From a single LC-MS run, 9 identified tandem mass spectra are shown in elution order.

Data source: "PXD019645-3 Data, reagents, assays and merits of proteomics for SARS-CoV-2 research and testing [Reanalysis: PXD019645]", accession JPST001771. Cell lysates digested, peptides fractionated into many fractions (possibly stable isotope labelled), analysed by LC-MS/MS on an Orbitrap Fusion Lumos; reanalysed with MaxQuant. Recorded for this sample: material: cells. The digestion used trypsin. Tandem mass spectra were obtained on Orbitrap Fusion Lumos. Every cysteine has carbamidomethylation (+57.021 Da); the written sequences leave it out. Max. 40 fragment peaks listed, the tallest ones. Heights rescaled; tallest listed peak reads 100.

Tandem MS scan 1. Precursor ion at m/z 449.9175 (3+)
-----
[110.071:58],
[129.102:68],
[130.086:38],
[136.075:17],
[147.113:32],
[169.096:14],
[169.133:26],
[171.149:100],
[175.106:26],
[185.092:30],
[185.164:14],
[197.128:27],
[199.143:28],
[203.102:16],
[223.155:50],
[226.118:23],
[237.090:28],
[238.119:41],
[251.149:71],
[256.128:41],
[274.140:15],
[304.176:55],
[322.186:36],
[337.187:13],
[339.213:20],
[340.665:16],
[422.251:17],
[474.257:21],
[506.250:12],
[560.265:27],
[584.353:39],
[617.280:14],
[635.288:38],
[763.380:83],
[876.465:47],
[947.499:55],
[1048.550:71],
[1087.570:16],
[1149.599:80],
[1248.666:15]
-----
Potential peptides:
1. VVTTAIKEETEK - very high, 99%
Backbone bonds with an ion: 9 of 11
Peak assignments: y1+ = 147.113, y4+ = 506.250, y5+ = 635.288, y6+ = 763.380, y7+ = 876.465, y8+ = 947.499, y8++ = 474.257, y9+ = 1048.550, y10+ = 1149.599, y11+ = 1248.666, b2+ = 199.143, y1-H2O+ = 129.102, y1-NH3+ = 130.086, y5-H2O+ = 617.280, a2+ = 171.149, int(TT-CO) = 175.106, int(TT-H2O) = 185.092, int(TT) = 203.102, int(TTA-H2O) = 256.128, int(TTA) = 274.140

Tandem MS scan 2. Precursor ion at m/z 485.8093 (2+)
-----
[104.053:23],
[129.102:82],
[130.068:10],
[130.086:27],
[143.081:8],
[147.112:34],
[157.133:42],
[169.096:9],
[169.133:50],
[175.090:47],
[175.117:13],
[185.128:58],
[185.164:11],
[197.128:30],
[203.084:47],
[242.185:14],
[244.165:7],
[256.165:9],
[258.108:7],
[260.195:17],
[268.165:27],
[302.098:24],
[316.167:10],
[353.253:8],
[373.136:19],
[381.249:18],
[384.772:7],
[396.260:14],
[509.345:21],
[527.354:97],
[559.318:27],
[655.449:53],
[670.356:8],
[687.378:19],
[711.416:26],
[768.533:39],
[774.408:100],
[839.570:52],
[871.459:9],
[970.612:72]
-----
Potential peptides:
1. MAIKPAVLK - very high, 99%
Backbone bonds with an ion: 6 of 8
Peak assignments: y1+ = 147.112, y2+ = 260.195, y5+ = 527.354, y6+ = 655.449, y7+ = 768.533, y7++ = 384.772, y8+ = 839.570, b2+ = 203.084, b3+ = 316.167, b7+ = 711.416, y1-H2O+ = 129.102, y1-NH3+ = 130.086, y2-H2O+ = 242.185, a2+ = 175.090, precursor+ = 970.612, int(AI-CO) = 157.133, int(PA) = 169.096, int(AI) = 185.128, int(PAV) = 268.165, int(PAVL) = 381.249, int(KPAV) = 396.260, imm. M = 104.053

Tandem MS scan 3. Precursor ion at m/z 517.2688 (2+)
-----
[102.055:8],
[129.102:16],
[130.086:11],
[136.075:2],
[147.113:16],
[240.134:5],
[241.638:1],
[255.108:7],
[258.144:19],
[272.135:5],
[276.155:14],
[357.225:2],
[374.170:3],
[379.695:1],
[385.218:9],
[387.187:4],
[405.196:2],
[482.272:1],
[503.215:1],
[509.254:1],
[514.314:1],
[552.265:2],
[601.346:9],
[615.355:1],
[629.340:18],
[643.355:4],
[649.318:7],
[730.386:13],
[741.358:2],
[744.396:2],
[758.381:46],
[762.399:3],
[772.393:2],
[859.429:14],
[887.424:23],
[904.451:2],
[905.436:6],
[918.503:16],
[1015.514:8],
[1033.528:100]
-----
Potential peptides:
1. DRLPFEEK - very high, 99%
Backbone bonds with an ion: 7 of 7
Peak assignments: y1+ = 147.113, y2+ = 276.155, y3+ = 405.196, y4+ = 552.265, y5+ = 649.318, y6+ = 762.399, y7+ = 918.503, b2+ = 272.135, b3+ = 385.218, b4+ = 482.272, b4++ = 241.638, b5+ = 629.340, b6+ = 758.381, b6++ = 379.695, b7+ = 887.424, y1-H2O+ = 129.102, y1-NH3+ = 130.086, y2-H2O+ = 258.144, y3-H2O+ = 387.187, y6-H2O+ = 744.396, b2-NH3+ = 255.108, b6-NH3+ = 741.358, a3+ = 357.225, a5+ = 601.346, a6+ = 730.386, a7+ = 859.429, precursor+ = 1033.528, int(PFE) = 374.170, int(PFEE) = 503.215, int(RLPF) = 514.314, imm. E = 102.055

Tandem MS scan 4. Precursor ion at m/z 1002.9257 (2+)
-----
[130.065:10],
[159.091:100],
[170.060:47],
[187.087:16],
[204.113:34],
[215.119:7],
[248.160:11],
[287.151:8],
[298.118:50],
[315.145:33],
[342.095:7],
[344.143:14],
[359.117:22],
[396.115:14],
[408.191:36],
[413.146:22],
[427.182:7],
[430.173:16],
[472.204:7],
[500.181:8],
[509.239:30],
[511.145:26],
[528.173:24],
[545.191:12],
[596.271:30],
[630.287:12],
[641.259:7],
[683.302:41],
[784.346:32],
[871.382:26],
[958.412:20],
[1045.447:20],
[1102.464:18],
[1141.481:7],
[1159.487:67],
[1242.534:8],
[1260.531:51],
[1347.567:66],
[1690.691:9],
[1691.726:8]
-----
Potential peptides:
1. WQDDLSTGGSSSTSSTCTK - very high, 99%
Backbone bonds with an ion: 16 of 18
Peak assignments: y2+ = 248.160, y3+ = 408.191, y4+ = 509.239, y5+ = 596.271, y6+ = 683.302, y7+ = 784.346, y8+ = 871.382, y9+ = 958.412, y10+ = 1045.447, y11+ = 1102.464, y12+ = 1159.487, y13+ = 1260.531, y14+ = 1347.567, y17+ = 1690.691, b2+ = 315.145, b3+ = 430.173, b4+ = 545.191, y12-H2O+ = 1141.481, y13-H2O+ = 1242.534, b2-NH3+ = 298.118, b3-NH3+ = 413.146, b4-NH3+ = 528.173, b5-NH3+ = 641.259, a2+ = 287.151, int(DDL) = 344.143, int(QDD) = 359.117, int(QDDL) = 472.204, imm. W = 159.091

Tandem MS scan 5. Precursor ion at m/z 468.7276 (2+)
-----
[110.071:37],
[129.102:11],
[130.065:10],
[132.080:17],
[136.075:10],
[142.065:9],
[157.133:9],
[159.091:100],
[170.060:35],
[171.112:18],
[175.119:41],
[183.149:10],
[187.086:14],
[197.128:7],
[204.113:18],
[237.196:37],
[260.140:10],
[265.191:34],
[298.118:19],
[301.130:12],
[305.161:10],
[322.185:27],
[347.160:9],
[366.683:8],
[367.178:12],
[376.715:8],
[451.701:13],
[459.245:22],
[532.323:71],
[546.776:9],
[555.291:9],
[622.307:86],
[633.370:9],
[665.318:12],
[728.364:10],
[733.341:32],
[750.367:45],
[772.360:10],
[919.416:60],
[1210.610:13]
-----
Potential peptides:
1. WQRSGM[Oxidation]R - high, 95%
Backbone bonds with an ion: 3 of 6
Peak assignments: y1+ = 175.119, y5+ = 622.307, y6+ = 750.367, y6-NH3+ = 733.341, y6-H2O++ = 366.683, y6-NH3++ = 367.178, b2-NH3+ = 298.118, imm. W = 159.091

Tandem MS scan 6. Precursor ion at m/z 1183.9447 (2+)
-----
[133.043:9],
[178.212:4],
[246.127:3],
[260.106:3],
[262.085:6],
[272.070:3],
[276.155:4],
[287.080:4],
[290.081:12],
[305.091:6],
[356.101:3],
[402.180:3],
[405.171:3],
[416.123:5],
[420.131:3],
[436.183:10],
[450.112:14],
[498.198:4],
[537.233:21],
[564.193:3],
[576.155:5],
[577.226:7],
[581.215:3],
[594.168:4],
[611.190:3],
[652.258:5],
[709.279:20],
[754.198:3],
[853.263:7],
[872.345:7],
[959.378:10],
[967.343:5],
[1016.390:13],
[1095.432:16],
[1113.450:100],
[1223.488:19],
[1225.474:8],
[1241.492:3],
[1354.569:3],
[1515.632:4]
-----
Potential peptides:
1. CECGSCVCIQPGSYGDTCEK - very high, 99%
Backbone bonds with an ion: 16 of 19
Peak assignments: y2+ = 276.155, y3+ = 436.183, y4+ = 537.233, y5+ = 652.258, y6+ = 709.279, y7+ = 872.345, y8+ = 959.378, y9+ = 1016.390, y10+ = 1113.450, y11+ = 1241.492, y12+ = 1354.569, b2+ = 290.081, b3+ = 450.112, b5+ = 594.168, b6+ = 754.198, b7+ = 853.263, y10-H2O+ = 1095.432, y11-H2O+ = 1223.488, b2-H2O+ = 272.070, b5-H2O+ = 576.155, a1+ = 133.043, a2+ = 262.085, int(CV) = 260.106, int(CGS-H2O) = 287.080, int(CGS) = 305.091, int(CIQ) = 402.180, int(PGSYGD) = 577.226

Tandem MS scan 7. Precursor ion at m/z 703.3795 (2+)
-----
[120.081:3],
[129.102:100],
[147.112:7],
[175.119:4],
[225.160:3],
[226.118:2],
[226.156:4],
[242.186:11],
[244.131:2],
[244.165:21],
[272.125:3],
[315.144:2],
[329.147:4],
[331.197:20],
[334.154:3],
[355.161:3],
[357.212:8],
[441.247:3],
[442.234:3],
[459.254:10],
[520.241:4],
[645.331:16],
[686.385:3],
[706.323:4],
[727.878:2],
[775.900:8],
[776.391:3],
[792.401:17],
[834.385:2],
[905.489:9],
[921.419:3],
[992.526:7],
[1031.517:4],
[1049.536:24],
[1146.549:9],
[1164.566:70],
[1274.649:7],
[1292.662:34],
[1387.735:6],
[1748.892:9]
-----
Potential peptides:
1. LKDGSLFWQSPK - very high, 99%
Backbone bonds with an ion: 11 of 11
Peak assignments: y1+ = 147.112, y2+ = 244.165, y3+ = 331.197, y4+ = 459.254, y5+ = 645.331, y6+ = 792.401, y7+ = 905.489, y8+ = 992.526, y9+ = 1049.536, y10+ = 1164.566, y11+ = 1292.662, b2+ = 242.186, b3+ = 357.212, y1-H2O+ = 129.102, y2-H2O+ = 226.156, y4-H2O+ = 441.247, y4-NH3+ = 442.234, y9-H2O+ = 1031.517, y10-H2O+ = 1146.549, y11-H2O+ = 1274.649, b2-NH3+ = 225.160, int(WQ) = 315.144, int(FW) = 334.154, imm. F = 120.081

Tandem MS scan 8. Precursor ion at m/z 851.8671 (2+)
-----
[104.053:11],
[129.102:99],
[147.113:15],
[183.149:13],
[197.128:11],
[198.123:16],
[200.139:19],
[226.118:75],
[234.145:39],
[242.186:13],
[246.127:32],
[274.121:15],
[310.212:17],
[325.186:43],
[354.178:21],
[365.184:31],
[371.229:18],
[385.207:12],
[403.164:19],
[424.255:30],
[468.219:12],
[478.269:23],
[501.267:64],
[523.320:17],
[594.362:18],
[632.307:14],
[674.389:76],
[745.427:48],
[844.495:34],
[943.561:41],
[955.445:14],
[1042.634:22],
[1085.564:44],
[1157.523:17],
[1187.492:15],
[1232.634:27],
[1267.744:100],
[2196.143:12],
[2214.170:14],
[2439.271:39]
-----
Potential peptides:
1. CLELSDDTCYLDAK - high, 90%
Backbone bonds with an ion: 4 of 13
Peak assignments: y1+ = 147.113, y10+ = 1187.492, b2+ = 274.121, b3+ = 403.164, y1-H2O+ = 129.102, y2-H2O+ = 200.139, a2+ = 246.127

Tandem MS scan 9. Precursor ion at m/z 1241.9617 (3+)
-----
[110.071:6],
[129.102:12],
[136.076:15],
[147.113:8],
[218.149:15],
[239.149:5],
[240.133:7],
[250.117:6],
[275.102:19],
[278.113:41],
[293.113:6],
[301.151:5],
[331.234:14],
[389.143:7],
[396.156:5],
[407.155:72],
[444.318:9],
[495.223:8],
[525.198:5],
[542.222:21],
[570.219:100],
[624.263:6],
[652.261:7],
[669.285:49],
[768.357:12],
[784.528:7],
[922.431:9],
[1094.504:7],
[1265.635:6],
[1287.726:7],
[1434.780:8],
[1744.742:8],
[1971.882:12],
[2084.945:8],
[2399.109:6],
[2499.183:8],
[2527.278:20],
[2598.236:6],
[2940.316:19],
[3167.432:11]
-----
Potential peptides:
1. [Acetyl]-SYNYVVTAQKPTAVNGCVTGHFTSAEDLNLLIAK - high, 90%
Backbone bonds with an ion: 11 of 33
Peak assignments: y1+ = 147.113, y2+ = 218.149, y3+ = 331.234, y4+ = 444.318, y7+ = 784.528, y13+ = 1434.780, b2+ = 293.113, b3+ = 407.155, b4+ = 570.219, b5+ = 669.285, b6+ = 768.357, y1-H2O+ = 129.102, b2-H2O+ = 275.102, b3-H2O+ = 389.143, b5-NH3+ = 652.261, b8-H2O+ = 922.431, a4+ = 542.222, int(YN-CO) = 250.117, int(YN) = 278.113, int(TAQ) = 301.151, imm. H = 110.071, imm. Y = 136.076